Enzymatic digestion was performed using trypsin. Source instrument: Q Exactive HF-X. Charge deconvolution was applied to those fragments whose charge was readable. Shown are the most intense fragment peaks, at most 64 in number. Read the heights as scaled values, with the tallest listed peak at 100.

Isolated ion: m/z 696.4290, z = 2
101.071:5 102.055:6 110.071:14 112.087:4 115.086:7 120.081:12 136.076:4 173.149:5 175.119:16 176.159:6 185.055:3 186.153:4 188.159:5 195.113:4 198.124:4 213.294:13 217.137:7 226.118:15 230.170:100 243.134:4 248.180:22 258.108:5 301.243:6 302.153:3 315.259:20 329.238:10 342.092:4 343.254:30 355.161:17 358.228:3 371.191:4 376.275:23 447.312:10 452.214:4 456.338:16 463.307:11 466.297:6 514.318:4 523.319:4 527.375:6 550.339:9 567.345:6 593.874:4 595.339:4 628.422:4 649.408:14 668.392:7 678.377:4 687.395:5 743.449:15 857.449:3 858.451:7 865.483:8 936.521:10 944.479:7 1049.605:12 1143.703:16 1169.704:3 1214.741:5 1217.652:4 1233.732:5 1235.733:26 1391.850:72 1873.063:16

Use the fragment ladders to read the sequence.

The neutral mass calculated from the precursor m/z 696.4290 and charge 2+ is 1390.843 Da.

Reading the y ions from the C-terminus, with water plus a proton (19.018) as the start:
y1 376.275: +357.257 = K(+229.16)
y2 463.307: +87.032 = S
y3 550.339: +87.032 = S
y4 649.408: +99.069 = V
y6 865.483: +216.075 = possibly D + T, or E + S (order not shown)
y7 936.521: +71.038 = A
y8 1049.605: +113.084 = L/I
From the last y ion to the whole peptide (MH+): 342.25 = L/I with the terminal +229.16

The b series goes from the N-terminus, and its starting value is a proton (1.007):
b1 343.254: +342.247 = L/I with the terminal +229.16
b2 456.338: +113.084 = L/I
b3 527.375: +71.037 = A
b4 628.422: +101.047 = T
b5 743.449: +115.027 = D

Spectrum assigned to [TMT6plex]-ILATDVSSK[TMT6plex] (calc. 1390.844 Da). The steps do not tell L from I, so the letters chosen there are not shown by the ladders.

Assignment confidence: confident
Peaks accounted for: y1 at 376.275 | y2 at 463.307 | y3 at 550.339 | y4 at 649.408 | y6 at 865.483 | y7 at 936.521 | y8 at 1049.605 | b1 at 343.254 | b2 at 456.338 | b3 at 527.375 | b4 at 628.422 | b5 at 743.449 | a1 at 315.259 | prec at 1391.850 | intact tag at 230.170